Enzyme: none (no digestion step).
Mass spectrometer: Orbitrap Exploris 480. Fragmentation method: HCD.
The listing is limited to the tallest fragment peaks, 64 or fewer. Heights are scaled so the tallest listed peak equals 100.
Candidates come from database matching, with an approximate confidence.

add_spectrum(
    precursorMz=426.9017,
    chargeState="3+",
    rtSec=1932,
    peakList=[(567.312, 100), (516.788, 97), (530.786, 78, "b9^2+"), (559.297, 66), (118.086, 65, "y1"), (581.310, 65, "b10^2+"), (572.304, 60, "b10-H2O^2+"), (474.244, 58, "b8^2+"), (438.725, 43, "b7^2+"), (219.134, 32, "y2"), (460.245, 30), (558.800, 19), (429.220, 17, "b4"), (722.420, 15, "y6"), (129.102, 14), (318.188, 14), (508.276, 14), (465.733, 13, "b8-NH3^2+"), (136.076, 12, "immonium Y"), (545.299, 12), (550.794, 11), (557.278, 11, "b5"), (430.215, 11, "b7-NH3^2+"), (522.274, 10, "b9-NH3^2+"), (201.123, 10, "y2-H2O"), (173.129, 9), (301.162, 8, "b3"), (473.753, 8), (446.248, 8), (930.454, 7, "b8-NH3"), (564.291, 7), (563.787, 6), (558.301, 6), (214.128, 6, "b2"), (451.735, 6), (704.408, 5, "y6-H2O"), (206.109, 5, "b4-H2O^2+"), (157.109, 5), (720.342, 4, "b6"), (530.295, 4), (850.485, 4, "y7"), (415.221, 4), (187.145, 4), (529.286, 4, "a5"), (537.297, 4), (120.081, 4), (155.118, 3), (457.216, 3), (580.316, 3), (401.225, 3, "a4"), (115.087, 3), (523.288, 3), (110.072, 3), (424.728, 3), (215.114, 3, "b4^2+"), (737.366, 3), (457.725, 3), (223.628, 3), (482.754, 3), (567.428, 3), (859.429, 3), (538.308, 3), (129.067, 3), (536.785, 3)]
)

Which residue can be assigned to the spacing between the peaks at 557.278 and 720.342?
Between the peaks lies a gap of 163.064, matching tyrosine (Y), for which the residue mass is 163.063.

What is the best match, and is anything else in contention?
RGSQQYRALTV
Est. probability: 99%

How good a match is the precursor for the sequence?
The calculated m/z equals 426.9020; accordingly, the error equals -0.6 ppm.